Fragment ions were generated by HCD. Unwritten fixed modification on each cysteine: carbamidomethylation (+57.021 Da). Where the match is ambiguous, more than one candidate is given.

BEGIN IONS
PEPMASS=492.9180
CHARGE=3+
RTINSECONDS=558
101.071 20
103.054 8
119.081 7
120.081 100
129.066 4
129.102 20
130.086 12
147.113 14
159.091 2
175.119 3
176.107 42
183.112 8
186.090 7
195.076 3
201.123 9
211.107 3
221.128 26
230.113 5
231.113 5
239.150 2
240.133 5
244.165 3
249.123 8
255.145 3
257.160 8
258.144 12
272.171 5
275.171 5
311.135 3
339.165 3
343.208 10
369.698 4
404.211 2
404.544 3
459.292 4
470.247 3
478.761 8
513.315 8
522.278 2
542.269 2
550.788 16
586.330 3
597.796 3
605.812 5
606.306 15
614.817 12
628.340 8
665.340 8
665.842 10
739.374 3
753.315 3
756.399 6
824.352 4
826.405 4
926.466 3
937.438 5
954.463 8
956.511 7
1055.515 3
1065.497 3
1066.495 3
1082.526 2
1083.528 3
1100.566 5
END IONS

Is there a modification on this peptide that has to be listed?
No, none to report.

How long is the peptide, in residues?
Number of residues: 13.

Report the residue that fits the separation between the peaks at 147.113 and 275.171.
Gap 128.058: glutamine (Q), residue mass 128.059.

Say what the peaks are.
imm Q 101.07 | imm F 120.08 | y1-H2O 129.10 | y1-NH3 130.09 | y1 147.11 | a2 221.13 | internal TQ 230.11 | b2-H2O 231.11 | b2 249.12 | y2-H2O 257.16 | y2-NH3 258.14 | y2 275.17 | y4 459.29 | y8-NH3++ 470.25 | y8++ 478.76 | y9++ 522.28 | y10-NH3++ 542.27 | y10++ 550.79 | y11-H2O++ 605.81 | y11-NH3++ 606.31 | y11++ 614.82 | y12++ 665.34 | y12++ isotope 665.84 | y8 956.51 | y10 1100.57

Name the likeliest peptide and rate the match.
FTQGSPERDALQK
Confidence: 0.99
Close rivals: none close

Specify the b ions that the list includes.
b2.

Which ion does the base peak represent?
That peak, m/z 120.081, is imm F: the immonium ion of phenylalanine.